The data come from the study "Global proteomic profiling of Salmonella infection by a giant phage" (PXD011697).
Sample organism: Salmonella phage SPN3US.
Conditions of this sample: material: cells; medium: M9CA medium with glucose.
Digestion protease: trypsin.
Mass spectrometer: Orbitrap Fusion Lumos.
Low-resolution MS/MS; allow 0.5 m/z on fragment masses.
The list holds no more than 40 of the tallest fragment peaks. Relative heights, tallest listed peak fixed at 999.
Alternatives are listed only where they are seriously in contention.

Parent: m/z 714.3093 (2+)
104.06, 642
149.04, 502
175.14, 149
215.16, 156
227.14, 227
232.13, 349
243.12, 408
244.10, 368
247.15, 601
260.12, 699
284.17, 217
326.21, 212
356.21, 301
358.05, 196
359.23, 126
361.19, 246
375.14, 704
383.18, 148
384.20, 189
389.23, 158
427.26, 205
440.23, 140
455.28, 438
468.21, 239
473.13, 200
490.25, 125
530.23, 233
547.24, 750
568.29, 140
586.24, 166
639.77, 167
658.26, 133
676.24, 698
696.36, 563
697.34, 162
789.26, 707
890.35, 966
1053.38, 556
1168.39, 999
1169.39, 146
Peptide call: MQDYTLEGEEGR [99%]
Modified residues: none
Elemental formula: C58H90N16O24S
Theoretical neutral mass: 1426.6035 Da
Measured neutral mass: 1426.604 Da
Residues whose order the peaks leave open: M1-Q2, E10-G11
Marked peaks:
y1	175.14
y3	361.19
y4	490.25
y5	547.24
y6	676.24
y7	789.26
y8	890.35
y9	1053.38
y10	1168.39
b2	260.12
b3	375.14
y2-NH3	215.16
y4-NH3	473.13
y5-NH3	530.23
y6-H2O	658.26
y11-H2O^2	639.77
b2-NH3	243.12
b3-NH3	358.05
y2 or a2	232.13
y10 isotope	1169.39